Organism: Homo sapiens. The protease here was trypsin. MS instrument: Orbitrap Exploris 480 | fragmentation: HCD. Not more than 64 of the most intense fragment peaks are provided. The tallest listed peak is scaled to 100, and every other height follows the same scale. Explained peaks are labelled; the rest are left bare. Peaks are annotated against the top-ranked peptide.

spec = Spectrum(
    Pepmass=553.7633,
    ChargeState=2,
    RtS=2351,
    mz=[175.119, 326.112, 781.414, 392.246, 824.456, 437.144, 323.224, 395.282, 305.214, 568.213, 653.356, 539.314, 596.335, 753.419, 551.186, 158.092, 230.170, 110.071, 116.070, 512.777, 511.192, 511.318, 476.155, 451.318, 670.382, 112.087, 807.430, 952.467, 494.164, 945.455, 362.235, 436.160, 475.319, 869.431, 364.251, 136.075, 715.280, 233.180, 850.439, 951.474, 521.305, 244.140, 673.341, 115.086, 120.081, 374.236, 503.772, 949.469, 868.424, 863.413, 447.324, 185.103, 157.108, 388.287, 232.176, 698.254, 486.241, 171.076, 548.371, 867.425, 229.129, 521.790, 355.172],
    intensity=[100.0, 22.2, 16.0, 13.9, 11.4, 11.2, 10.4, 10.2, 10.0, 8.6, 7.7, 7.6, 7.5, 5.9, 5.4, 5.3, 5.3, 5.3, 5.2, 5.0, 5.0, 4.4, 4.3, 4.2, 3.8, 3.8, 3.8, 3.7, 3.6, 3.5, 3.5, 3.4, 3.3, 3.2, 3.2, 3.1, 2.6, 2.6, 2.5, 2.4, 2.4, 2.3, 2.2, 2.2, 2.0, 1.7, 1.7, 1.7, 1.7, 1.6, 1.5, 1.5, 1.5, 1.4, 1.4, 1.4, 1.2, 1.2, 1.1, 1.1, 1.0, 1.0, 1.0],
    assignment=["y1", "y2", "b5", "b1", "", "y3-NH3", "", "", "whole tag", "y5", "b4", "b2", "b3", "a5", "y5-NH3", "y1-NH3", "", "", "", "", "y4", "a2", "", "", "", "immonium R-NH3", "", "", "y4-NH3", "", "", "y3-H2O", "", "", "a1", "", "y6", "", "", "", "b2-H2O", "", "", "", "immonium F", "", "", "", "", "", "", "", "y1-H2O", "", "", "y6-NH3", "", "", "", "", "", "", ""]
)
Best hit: (+304.21)-SFGGQC(+47.98)R (90%)
Precursor mass error: -2.4 ppm; Explained intensity: 67%; Bond coverage: 6 of 6; Protein match: Complement component C7 (C7, P10643); Position in protein: 160-166; Taxon: Homo sapiens